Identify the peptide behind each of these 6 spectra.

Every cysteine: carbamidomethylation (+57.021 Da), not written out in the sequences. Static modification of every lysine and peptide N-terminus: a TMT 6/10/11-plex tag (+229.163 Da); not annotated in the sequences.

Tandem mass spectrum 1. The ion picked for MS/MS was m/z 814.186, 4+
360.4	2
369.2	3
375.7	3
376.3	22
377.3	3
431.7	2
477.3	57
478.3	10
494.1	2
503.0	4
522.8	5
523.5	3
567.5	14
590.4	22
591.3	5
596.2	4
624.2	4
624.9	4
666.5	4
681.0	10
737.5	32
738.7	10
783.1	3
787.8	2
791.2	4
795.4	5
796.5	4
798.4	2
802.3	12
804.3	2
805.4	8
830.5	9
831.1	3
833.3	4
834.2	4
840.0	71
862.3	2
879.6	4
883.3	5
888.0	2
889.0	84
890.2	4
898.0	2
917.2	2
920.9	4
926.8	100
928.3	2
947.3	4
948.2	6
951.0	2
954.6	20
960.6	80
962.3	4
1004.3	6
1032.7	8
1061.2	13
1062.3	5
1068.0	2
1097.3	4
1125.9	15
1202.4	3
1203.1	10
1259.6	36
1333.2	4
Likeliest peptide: GNSGLGFSIAGGIDNPHVPDDPGIFITK - near certain
Molecular formula: C141[13C]8H231N35[15N]2O44
Ion assignments:
  369.2 y4 2+
  376.3 y1
  377.3 y1 isotope
  477.3 y2
  478.3 y2 isotope
  567.5 b10 2+
  590.4 y3
  591.3 y3 isotope
  666.5 y10 2+
  681.0 b13 2+
  737.5 y4
  738.7 b14 2+
  795.4 b15 2+
  1032.7 y17 2+
  1061.2 y18 2+
  1125.9 b21 2+
  1259.6 b24 2+

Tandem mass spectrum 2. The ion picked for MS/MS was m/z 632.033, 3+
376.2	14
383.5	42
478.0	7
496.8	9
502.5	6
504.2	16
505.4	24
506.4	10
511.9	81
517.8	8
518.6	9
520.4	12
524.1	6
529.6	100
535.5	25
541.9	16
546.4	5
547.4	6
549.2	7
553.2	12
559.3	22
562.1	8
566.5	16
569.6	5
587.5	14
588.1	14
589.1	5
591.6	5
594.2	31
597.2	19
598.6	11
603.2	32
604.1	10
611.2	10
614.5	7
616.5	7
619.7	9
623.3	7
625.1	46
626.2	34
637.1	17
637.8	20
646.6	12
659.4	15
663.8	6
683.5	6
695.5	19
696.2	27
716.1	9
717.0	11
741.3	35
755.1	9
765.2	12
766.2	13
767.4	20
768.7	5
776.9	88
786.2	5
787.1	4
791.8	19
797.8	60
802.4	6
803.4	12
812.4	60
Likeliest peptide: GYVPPYNATVVQK - very likely
Molecular formula: C83[13C]8H142N18[15N]2O23
Ion assignments:
  376.2 y1
  504.2 y2
  546.4 b8 2+
  549.2 b3
  603.2 y3
  604.1 y3 isotope
  625.1 y9 2+
  646.6 b10 2+ or b4
  696.2 b11 2+
  803.4 y5

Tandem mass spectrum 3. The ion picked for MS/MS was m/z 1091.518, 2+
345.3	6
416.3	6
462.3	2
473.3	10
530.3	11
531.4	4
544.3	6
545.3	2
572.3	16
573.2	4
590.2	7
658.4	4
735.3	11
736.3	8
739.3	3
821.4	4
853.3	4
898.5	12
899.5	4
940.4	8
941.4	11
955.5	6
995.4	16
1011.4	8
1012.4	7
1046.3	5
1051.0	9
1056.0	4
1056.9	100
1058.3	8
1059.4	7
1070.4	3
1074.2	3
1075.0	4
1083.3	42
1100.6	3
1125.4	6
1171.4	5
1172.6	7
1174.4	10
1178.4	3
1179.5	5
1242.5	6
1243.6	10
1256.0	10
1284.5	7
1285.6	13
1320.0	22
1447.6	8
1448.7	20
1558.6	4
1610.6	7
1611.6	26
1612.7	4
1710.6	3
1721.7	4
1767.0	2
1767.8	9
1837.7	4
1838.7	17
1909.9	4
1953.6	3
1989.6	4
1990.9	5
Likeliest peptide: DAGVYYCLASNNYGMVR - near certain
Molecular formula: C92[13C]4H145N24[15N]O29S2
Ion assignments:
  345.3 b1
  416.3 b2
  462.3 y4
  473.3 b3
  544.3 a4
  572.3 b4
  573.2 b4 isotope
  735.3 b5
  739.3 y6
  853.3 y7
  898.5 b6
  899.5 b6 isotope
  940.4 y8
  1011.4 y9
  1012.4 y9 isotope
  1058.3 b7
  1083.3 parent-NH3 2+
  1171.4 b8
  1242.5 b9
  1284.5 y11
  1447.6 y12
  1610.6 y13
  1837.7 y16
  1990.9 b16-NH3

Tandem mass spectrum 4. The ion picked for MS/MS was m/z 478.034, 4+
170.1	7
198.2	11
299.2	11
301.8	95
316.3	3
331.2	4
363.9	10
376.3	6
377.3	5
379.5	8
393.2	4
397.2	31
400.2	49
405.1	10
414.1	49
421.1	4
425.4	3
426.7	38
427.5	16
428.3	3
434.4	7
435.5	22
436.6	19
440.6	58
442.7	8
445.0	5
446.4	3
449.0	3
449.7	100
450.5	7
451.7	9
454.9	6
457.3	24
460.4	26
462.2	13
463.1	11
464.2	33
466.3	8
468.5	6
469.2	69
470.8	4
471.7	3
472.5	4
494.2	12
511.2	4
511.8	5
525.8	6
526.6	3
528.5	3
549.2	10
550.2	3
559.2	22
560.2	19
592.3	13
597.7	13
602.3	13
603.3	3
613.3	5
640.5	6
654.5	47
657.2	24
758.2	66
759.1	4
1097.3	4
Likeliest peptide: ALQALQNEPIPEK - near certain
Molecular formula: C80[13C]8H147N19[15N]2O25
Ion assignments:
  301.8 y3 2+
  363.9 b5 2+
  376.3 y1
  414.1 b2
  528.5 y7 2+
  549.2 b8 2+
  592.3 y8 2+
  597.7 b9 2+
  602.3 y3
  603.3 y3 isotope
  613.3 b4
  654.5 b10 2+

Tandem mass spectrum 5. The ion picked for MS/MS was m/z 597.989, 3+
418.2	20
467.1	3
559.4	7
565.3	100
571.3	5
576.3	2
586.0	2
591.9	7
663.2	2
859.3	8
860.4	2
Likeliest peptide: NERHS(ph)PVSSLK - very likely
Molecular formula: C68[13C]8H129N20[15N]2O25P
Ion assignments:
  418.2 b5-H3PO4 2+
  576.3 y3
  591.9 parent-H2O 3+
  663.2 y4
  859.3 y6
  860.4 y6 isotope

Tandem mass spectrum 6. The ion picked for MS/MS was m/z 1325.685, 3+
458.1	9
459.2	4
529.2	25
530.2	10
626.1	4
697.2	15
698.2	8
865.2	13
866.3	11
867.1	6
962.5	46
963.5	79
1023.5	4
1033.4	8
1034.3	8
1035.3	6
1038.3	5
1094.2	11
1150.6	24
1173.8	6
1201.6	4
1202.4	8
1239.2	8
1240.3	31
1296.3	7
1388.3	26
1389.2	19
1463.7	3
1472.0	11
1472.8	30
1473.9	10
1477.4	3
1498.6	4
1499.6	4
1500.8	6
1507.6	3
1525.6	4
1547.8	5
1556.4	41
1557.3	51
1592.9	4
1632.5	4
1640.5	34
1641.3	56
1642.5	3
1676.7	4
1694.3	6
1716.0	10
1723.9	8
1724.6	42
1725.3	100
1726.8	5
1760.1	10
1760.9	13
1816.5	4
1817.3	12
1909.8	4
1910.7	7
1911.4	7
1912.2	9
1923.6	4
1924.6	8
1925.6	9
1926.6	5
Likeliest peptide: DLAPAPAPAPAPSLPGNLGDGTLSCRPECSGELTK - very likely
Molecular formula: C165[13C]8H282N44[15N]2O56S2
Ion assignments:
  458.1 b2
  529.2 b3
  530.2 b3 isotope
  626.1 b4
  697.2 b5
  698.2 b5 isotope
  865.2 b7
  962.5 b8 or y15 2+
  1023.5 y7
  1033.4 b9
  1201.6 b11
  1239.2 y21 2+
  1472.0 y26 2+
  1498.6 b14
  1499.6 b14 isotope
  1507.6 y27 2+
  1723.9 y32 2+
  1923.6 y15

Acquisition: Source organism: Mus musculus. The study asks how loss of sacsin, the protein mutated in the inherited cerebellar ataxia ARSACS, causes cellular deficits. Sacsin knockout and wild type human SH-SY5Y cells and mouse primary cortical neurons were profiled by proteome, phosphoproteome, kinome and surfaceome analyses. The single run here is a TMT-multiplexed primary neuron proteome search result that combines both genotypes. Digestion was done with trypsin. Fragmented by CID. Low-resolution MS/MS; allow 0.5 m/z on fragment masses.